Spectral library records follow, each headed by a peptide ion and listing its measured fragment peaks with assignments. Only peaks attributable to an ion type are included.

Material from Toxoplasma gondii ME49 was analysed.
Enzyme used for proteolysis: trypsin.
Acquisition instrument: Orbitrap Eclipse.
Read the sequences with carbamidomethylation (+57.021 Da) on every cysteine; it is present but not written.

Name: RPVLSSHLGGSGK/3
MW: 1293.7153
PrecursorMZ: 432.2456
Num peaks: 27
110.070 830 imm(H)
129.101 431 y1-H2O+
130.086 254 y1-NH3+
147.112 218 y1+
173.128 79 LS-CO internal
201.123 175 LS internal
204.134 145 y2+
291.165 102 y3+
328.179 103 y7++
348.188 129 y4+
353.230 114 b3+
380.216 215 b7-H2O++
389.222 452 b7++
405.210 660 y5+
445.763 96 b8++
466.315 106 b4+
474.274 112 b9++
502.785 106 b10++
518.293 549 y6+
553.346 183 b5+
565.808 77 b12-H2O++
612.383 247 a6+
622.367 290 b6-H2O+
640.378 999 b6+
655.354 91 y7+
749.439 94 a7+
777.437 403 b7+
Chance of being right: 99%

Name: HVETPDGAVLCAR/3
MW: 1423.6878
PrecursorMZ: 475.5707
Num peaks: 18
110.071 131 imm(H)
158.092 111 y1-NH3+
175.119 310 y1+
185.092 105 PD-CO internal
213.087 123 PD internal
237.135 192 b2+
260.141 111 y4++
348.166 131 b3-H2O+
366.181 90 b3+
406.188 396 y3+
449.216 131 b4-H2O+
467.227 313 b4+
519.273 999 y4+
618.342 453 y5+
736.330 274 b7+
746.405 289 y7+
789.352 109 b8-H2O+
807.364 441 b8+
Chance of being right: 99%